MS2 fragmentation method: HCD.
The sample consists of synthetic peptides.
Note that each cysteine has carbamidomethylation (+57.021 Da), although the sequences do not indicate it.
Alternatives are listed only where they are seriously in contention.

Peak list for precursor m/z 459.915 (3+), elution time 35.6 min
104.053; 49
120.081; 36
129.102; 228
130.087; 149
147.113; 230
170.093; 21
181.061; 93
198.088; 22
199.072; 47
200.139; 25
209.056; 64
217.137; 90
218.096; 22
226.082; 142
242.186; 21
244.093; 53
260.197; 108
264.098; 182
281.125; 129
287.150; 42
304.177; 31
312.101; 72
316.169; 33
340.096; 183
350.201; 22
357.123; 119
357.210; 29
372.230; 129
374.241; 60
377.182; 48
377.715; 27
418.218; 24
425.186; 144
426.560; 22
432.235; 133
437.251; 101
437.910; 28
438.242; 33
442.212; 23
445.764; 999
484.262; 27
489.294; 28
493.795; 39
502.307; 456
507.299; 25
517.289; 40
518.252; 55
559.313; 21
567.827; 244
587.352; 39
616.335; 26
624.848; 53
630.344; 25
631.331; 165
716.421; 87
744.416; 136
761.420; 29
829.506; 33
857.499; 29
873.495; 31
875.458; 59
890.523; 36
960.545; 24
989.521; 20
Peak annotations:
- y1, 147.113
- y2, 260.197
- y3, 374.241
- y5, 587.352
- y6++, 372.230
- y7, 890.523
- y7++, 445.764
- y8++, 502.307
- y9++, 567.827
- y10++, 624.848
- b2, 244.093
- y1-H2O, 129.102
- y1-NH3, 130.087
- y2-H2O, 242.186
- y3-NH3, 357.210
- y7-NH3, 873.495
- y7-NH3++, 437.251
- y8-NH3++, 493.795
- y9-NH3++, 559.313
- y10-NH3++, 616.335
- b2-H2O, 226.082
- b3-H2O, 357.123
- int. FR, 304.177
- int. FRN, 418.218
- int. RNVN, 484.262
- int. FRNV, 517.289
- imm M, 104.053
- imm F, 120.081
Top candidate: ENMIFRNVNLK
P(correct): 99%
Could also be: none in contention
Calculated mass: 1376.7235 Da; Bonds covered: 9 of 10; Observed mass: 1376.723 Da; Order not shown by the fragments: N7-V8